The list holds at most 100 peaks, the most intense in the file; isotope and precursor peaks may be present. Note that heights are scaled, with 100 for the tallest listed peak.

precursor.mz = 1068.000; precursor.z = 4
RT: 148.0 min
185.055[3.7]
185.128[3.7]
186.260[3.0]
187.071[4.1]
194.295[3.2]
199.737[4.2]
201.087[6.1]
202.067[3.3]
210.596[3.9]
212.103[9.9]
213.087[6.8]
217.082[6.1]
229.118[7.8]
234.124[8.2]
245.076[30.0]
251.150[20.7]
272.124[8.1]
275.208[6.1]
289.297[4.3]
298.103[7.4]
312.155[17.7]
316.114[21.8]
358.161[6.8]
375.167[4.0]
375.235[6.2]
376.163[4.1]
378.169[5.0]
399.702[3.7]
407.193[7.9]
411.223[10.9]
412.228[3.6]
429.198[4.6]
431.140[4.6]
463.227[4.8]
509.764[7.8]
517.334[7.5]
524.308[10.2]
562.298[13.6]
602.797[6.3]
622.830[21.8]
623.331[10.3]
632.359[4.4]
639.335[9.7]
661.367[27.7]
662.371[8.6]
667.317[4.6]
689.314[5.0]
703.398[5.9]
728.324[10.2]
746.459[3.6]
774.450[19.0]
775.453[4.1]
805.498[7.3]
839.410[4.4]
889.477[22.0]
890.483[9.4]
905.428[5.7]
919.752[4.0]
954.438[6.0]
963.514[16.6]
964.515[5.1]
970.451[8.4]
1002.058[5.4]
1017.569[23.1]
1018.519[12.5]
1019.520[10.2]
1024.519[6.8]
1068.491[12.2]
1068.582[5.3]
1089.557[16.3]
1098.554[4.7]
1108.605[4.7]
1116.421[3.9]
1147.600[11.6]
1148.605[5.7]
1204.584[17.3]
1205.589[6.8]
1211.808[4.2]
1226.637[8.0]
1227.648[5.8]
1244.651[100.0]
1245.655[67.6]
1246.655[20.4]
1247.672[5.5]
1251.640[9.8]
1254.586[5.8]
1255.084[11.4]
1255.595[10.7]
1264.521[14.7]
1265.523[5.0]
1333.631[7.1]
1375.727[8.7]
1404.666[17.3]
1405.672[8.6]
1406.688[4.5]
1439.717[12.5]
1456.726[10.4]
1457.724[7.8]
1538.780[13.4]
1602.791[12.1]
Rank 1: IHPDVVLDEADEALDEPNYNNFNTSPDPPSPYADLEKK
How sure: almost certain, 99%
Could also be: none in contention
Modifications: none | Elemental formula: C188H278N46O68 | Theoretical neutral mass: 4267.9710 Da | Matched intensity: 76% | Bond coverage: 20 of 37 | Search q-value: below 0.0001 | Protein: Uncharacterized protein (CT0080, Q8KG88) | Species: Chlorobaculum tepidum | Measured neutral mass: 4267.971 Da | Order not fixed by the main ion series: I1-H2, P3-D4, L14-E16, P17-S25, P26-D27, P29-S30, P31-Y32, L35-E36
Ion assignments:
m/z 185.13: int AL
m/z 187.07: int AD
m/z 201.09: int EA
m/z 212.10: int PN
m/z 213.09: int PD
m/z 217.08: int DE-28
m/z 229.12: int LD
m/z 245.08: int DE
m/z 251.15: b2
m/z 275.21: y2
m/z 298.10: int DEA-18
m/z 312.16: int PDV
m/z 316.11: int DEA
m/z 358.16: int LDE
m/z 375.17: int PNY
m/z 376.16: int NNF
m/z 407.19: int PDPP
m/z 411.22: int PDVV
m/z 412.23: int PDVV 13C
m/z 429.20: int LDEA
m/z 431.14: int DEAD
m/z 463.23: b4
m/z 509.76: b9(2+)
m/z 517.33: y4
m/z 524.31: int PDVVL
m/z 562.30: b5
m/z 602.80: b11(2+)
m/z 622.83: y11(2+)
m/z 623.33: y11(2+) 13C
m/z 632.36: y5
m/z 639.34: int PDVVLD
m/z 661.37: b6
m/z 662.37: b6 13C
m/z 667.32: b12(2+)
m/z 689.31: int PYADLE
m/z 703.40: y6
m/z 746.46: a7
m/z 774.45: b7
m/z 775.45: b7 13C
m/z 889.48: b8
m/z 890.48: b8 13C
m/z 963.51: y8
m/z 964.52: y8 13C
m/z 1018.52: b9
m/z 1019.52: b9 13C
m/z 1089.56: b10
m/z 1147.60: y10
m/z 1148.61: y10 13C
m/z 1204.58: b11
m/z 1205.59: b11 13C
m/z 1226.64: y11-18
m/z 1227.65: y11-18 13C
m/z 1244.65: y11
m/z 1245.66: y11 13C
m/z 1246.66: y11 13C2
m/z 1254.59: y22(2+)
m/z 1255.08: y22(2+) 13C
m/z 1255.60: y22(2+) 13C2
m/z 1333.63: b12
m/z 1404.67: b13
m/z 1405.67: b13 13C
m/z 1439.72: y13-17
m/z 1456.73: y13
m/z 1457.72: y13 13C
Another precursor seems to contribute: GVDYVYSTSM[Oxidation]PDFALVTVR/2 at m/z 1068.51, with b3 272.12, y3 375.24, y7 805.50, y9 1017.57, y11 1251.64, y14 1602.79

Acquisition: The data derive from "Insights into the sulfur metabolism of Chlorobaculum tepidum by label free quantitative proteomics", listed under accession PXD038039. Taxonomy: Chlorobaculum tepidum TLS. The sample: material: whole cell lysate; time: 20 hours post incubation. The digestion used trypsin. Fragmentation technique: HCD.